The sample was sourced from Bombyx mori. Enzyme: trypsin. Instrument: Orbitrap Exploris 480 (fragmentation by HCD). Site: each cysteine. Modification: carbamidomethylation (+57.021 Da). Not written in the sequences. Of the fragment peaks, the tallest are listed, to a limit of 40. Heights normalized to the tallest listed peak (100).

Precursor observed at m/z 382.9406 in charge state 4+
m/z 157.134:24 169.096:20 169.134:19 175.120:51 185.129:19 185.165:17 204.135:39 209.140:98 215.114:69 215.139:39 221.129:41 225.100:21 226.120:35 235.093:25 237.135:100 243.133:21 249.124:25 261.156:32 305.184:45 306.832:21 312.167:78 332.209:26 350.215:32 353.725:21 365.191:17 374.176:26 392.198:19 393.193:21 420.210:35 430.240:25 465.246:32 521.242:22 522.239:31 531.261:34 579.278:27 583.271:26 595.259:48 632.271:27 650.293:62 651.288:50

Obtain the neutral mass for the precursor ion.
1527.733 Da, calculated as (m/z − 1.00728) × 4.

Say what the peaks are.
y2 204.14, y3 305.18, y4 420.21, y5 583.27, b2 237.14, b4 465.25, b3-H2O 332.21, a2 209.14

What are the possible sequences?
1. HVLDKESHYDTGK (confidence 99%)

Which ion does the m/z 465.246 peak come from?
The ion b4 gives the peak at m/z 465.246; it corresponds to the first 4 residues (HVLD), charge 1+.

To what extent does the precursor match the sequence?
A theoretical m/z of 382.9402 puts the error at +1.0 ppm.